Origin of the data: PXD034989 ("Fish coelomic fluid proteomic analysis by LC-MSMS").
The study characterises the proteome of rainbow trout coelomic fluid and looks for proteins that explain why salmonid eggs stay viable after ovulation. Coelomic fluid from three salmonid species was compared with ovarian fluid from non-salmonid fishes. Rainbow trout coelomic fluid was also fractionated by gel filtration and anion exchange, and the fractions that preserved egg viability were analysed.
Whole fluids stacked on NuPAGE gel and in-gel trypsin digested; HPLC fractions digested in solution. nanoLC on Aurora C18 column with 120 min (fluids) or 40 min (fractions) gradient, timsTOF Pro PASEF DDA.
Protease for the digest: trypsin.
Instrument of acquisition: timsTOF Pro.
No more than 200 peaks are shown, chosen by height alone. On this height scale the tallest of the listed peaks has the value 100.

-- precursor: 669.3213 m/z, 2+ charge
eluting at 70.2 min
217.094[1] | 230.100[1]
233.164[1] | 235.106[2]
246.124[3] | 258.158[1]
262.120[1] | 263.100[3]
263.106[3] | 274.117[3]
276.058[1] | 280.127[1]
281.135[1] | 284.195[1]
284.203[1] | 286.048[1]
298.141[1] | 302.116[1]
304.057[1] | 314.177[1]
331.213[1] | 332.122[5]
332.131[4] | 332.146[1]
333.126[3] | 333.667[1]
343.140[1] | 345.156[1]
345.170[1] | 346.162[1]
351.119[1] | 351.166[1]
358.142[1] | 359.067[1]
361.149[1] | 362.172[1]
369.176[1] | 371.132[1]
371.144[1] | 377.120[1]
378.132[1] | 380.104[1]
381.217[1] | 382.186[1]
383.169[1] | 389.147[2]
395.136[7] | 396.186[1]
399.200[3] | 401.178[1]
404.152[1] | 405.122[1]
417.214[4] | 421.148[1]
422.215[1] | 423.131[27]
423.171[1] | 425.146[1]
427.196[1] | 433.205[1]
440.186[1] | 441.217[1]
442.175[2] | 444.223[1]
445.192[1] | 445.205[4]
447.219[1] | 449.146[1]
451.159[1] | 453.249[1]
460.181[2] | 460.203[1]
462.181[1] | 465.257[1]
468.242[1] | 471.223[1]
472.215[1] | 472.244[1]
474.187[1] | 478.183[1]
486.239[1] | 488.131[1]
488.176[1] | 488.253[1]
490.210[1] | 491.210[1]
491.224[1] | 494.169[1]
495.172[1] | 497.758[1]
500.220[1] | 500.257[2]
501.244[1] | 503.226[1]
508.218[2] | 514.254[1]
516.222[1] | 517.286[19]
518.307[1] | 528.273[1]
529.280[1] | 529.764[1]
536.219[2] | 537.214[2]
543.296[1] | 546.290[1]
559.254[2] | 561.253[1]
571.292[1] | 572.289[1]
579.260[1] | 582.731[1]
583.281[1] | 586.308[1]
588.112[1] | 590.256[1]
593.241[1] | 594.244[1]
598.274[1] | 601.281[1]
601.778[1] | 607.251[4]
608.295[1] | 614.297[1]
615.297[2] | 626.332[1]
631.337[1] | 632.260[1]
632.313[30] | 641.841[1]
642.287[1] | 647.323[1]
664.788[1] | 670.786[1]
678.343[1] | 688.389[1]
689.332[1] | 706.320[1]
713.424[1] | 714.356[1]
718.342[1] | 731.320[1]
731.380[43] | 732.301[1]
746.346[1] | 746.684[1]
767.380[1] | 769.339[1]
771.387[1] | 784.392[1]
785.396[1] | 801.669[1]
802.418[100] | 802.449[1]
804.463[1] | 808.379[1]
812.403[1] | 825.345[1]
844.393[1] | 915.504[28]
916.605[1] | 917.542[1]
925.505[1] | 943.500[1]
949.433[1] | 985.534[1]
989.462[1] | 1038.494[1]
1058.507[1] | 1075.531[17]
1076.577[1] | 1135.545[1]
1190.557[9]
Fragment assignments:
- 802.418: y7
- 731.380: y6
- 632.313: y5
- 915.504: y8
- 423.131: b3
- 517.286: y4
- 1075.531: y9
- 1190.557: y10
- 395.136: a3
- 607.251: b5
- 263.100: b2
- 508.218: a4
- 460.181: int(DC[Carbamidomethyl]IA)
- 235.106: a2
- 389.147: int(DC[Carbamidomethyl]I)
- 536.219: b4
- 500.257: y4-NH3
- 785.396: y7-NH3
- 284.195: int(IAV)
- 444.223: int(C[Carbamidomethyl]IAV)
- 472.215: int(AVDW)
- 345.156: int(C[Carbamidomethyl]IA)
- 314.177: y3-NH3
- 401.178: int(VDW)
- 579.260: a5
- 614.297: y5-H2O
- 706.320: b6
- 405.122: b3-H2O
- 714.356: y6-NH3
- 1058.507: y9-NH3
Peptide call: FDC[Carbamidomethyl]IAVDWVGR
Probability: 99%
Alternative assignments: n/a
Modified residues: carbamidomethylation on C3; Elemental formula: C60H88N16O17S; Explained intensity: 73%; Bond coverage: 7 of 10; Source protein: Prolow-density lipoprotein receptor-related protein 1 isoform X1 (LOC106580049, A0A1S3NKZ3); Location: 758-768